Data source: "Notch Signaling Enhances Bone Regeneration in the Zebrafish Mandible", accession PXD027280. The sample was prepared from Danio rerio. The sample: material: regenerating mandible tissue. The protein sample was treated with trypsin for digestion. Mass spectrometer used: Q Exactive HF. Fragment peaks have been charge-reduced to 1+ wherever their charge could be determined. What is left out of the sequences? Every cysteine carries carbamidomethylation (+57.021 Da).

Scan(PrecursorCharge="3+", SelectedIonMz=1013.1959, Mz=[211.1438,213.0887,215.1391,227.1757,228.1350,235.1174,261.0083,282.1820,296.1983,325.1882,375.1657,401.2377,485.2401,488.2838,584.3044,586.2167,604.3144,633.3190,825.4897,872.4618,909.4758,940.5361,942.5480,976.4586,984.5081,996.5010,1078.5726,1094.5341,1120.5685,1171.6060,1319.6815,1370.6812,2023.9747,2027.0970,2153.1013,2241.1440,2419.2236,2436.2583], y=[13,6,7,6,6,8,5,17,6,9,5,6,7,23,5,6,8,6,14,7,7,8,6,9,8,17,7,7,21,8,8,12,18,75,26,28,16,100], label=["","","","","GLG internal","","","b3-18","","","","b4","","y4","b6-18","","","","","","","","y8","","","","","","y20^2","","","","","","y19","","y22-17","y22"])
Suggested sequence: VSLTSNPVSWVNNFGHEGLGLLLDALER (toss-up)